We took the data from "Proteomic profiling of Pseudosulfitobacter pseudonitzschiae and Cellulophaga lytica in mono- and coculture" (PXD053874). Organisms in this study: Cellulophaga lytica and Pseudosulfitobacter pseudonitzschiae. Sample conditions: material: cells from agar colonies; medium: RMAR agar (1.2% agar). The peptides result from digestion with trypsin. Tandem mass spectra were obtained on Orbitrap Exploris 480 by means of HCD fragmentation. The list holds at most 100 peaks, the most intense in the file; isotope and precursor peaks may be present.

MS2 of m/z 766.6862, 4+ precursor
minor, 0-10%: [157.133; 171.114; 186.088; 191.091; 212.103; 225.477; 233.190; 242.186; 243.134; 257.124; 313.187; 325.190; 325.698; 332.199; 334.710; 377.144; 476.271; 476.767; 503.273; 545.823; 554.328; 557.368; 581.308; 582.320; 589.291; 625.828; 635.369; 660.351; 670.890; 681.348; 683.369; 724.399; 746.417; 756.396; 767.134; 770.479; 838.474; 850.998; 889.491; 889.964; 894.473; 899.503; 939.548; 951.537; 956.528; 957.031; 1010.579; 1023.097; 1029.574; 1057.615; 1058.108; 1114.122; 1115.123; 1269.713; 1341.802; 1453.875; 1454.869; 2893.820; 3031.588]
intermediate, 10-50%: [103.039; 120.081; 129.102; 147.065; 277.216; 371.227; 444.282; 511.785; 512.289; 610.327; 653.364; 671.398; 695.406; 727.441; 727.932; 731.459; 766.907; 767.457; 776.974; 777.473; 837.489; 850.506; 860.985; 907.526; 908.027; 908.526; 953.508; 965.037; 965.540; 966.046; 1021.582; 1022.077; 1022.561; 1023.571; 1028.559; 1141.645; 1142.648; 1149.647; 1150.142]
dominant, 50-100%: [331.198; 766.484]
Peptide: IKEPNLAANAIDNFVLAKLEEVNLLPSK
How sure: 0.99
Also possible: none
Calculated mass: 3062.7016 Da
Precursor mass error: +4.6 ppm
Explained intensity: 68%
Bonds covered: 23 of 27
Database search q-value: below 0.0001
Source protein: Cytochrome c domain-containing protein (Celly_0453, F0R9G6)
Protein's organism: Cellulophaga lytica
Precursor neutral mass: 3062.716 Da
Peak identities: y3 331.198; y4 444.282; y5 557.368; y6 671.398; y7 770.479; y8 899.503; y9 1028.559; y10 1141.645; y11²⁺ 635.369; y12²⁺ 670.890; y13 1453.875; y13²⁺ 727.441; y14²⁺ 776.974; y15²⁺ 850.506; y16²⁺ 907.526; y17²⁺ 965.037; y18²⁺ 1021.582; y20²⁺ 1114.122; y21²⁺ 1149.647; b2 242.186; b3 371.227; b5 582.320; b6 695.406; b8 837.489; b9 951.537; b9²⁺ 476.271; b10 1022.561; b10²⁺ 511.785; b14²⁺ 756.396; y1-H2O 129.102; y3-H2O 313.187; y17-NH3²⁺ 956.528; b10-NH3²⁺ 503.273; b17-NH3²⁺ 889.491; b18-NH3²⁺ 953.508; a5 554.328; internal AN 186.088; internal PN 212.103; internal LE 243.134; internal AAN 257.124; internal PNL 325.190; internal DNF 377.144; internal PNLAAN 581.308; Imm-F 120.081; y3 M+1 332.199; b10²⁺ M+1 512.289; y14²⁺ M+1 777.473; y16²⁺ M+1 908.027; y16²⁺ M+2 908.526; y17-NH3²⁺ M+1 957.031; y17²⁺ M+1 965.540; y17²⁺ M+2 966.046; y18²⁺ M+1 1022.077; b10 M+1 1023.571; y10 M+1 1142.648; y21²⁺ M+1 1150.142; y13 M+1 1454.869